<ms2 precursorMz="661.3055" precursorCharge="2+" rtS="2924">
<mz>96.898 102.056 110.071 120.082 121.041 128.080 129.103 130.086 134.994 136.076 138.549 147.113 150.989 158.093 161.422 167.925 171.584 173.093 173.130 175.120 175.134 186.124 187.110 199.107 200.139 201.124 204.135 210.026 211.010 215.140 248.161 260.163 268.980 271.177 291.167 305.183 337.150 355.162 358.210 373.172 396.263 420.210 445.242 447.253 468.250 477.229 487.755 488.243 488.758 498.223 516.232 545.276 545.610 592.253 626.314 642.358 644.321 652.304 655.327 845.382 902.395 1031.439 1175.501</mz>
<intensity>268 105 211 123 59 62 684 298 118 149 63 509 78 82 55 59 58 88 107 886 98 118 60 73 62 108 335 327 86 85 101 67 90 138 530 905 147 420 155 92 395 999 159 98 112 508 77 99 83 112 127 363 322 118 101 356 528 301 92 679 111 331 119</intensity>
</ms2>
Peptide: (pyro)-QRDYALDGESGK
Match confidence: very high, 99%
Modified residues: cyclisation to pyroglutamate on the N-terminus
Molecular formula: C55H84N16O22
Precursor mass error: +1.4 ppm
Explained intensity: 43%
From protein: Signal recognition particle subunit SRP68 (Srp68, Q8BMA6)
Position in protein: 360-371
Organism: Mus musculus
Assignments: 102.06 = imm E, 129.10 = y1-H2O, 130.09 = y1-NH3, 136.08 = imm Y, 147.11 = y1, 186.12 = y2-H2O, 187.11 = y2-NH3, 204.14 = y2, 291.17 = y3, 420.21 = y4, 477.23 = y5, 516.23 = b9^2, 592.25 = y6, 652.30 = precursor-H2O^2, 845.38 = b7, 902.40 = b8, 1031.44 = b9, 1175.50 = b11

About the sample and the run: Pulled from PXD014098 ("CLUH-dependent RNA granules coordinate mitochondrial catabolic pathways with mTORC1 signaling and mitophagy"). Origin (species): Mus musculus. The sample: material: primary hepatocytes; genotype: liver-specific Cluh knockout. Protease used: trypsin. Fragmentation: HCD; instrument: Q Exactive.